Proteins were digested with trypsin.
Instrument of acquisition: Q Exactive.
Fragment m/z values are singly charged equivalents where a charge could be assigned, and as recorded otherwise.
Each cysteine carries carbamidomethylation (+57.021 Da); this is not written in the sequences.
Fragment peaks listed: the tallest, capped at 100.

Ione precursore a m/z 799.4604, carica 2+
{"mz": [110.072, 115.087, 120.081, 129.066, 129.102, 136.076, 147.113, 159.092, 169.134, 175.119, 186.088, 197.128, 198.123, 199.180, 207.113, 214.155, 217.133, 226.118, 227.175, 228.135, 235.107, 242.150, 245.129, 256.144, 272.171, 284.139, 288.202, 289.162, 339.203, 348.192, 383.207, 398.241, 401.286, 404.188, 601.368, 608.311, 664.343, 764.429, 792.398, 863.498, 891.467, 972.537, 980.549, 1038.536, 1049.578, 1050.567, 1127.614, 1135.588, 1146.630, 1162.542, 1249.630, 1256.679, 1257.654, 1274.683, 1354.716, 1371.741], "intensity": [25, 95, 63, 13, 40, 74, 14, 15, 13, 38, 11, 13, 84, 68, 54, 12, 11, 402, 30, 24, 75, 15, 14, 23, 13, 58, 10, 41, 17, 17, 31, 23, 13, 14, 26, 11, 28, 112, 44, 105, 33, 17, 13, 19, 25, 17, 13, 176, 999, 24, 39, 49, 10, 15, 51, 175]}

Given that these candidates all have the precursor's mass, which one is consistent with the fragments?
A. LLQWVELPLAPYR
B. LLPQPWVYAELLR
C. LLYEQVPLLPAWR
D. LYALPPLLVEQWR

Best fit: B
Match counts for b and y ions: 3 for A, 11 for B, 3 for C and 2 for D.

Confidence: secure, 99%
Fragment assignments: 175.119 is y1 | 288.202 is y2 | 401.286 is y3 | 601.368 is y5 | 764.429 is y6 | 863.498 is y7 | 1049.578 is y8 | 1146.630 is y9 | 1274.683 is y10 | 1371.741 is y11 | 227.175 is b2 | 1256.679 is y10-H2O | 1257.654 is y10-NH3 | 1354.716 is y11-NH3 | 1050.567 is b9-H2O | 199.180 is a2 | 198.123 is internal-PQ-CO | 207.113 is internal-YA-CO | 226.118 is internal-PQ | 235.107 is internal-YA | 256.144 is internal-PW-CO | 284.139 is internal-PW | 339.203 is internal-LPQ | 383.207 is internal-PWV | 136.076 is imm(Y) | 159.092 is imm(W)